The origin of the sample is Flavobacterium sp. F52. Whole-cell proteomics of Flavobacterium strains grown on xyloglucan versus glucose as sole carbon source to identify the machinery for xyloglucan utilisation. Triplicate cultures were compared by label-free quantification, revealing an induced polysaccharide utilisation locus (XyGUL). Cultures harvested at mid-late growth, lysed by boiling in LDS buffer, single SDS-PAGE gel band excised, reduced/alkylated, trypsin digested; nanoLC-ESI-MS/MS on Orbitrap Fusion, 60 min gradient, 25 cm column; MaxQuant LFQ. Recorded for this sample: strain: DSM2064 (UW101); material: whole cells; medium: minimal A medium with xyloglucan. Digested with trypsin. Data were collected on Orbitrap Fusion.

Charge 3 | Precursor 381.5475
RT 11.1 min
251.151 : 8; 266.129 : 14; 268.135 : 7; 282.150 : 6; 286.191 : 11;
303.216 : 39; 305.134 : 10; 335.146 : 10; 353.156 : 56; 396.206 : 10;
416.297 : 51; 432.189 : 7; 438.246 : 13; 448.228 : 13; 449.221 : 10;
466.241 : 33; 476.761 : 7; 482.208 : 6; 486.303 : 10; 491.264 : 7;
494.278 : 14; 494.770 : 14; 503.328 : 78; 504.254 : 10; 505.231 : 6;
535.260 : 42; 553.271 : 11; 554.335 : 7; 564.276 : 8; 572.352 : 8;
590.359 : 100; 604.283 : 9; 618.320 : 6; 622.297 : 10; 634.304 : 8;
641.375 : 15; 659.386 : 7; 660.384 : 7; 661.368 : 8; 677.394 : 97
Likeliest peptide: HQSLSSSLKR [firm]
Modifications: none | Monoisotopic mass: 1141.6204 Da | Error: +0.3 ppm | Explained intensity: 77% | Precursor neutral mass: 1141.621 Da | Residues the ladder does not order: H1-S3, K9-R10
Fragment ions: 268.135 (b5-18^2); 303.216 (y2); 335.146 (b3-18); 353.156 (b3); 416.297 (y3); 438.246 (a4); 448.228 (b4-18); 466.241 (b4); 486.303 (y4-17); 494.278 (y9-18^2); 494.770 (y9-17^2); 503.328 (y4); 535.260 (b5-18); 553.271 (b5); 572.352 (y5-18); 590.359 (y5); 622.297 (b6-18); 659.386 (y6-18); 677.394 (y6)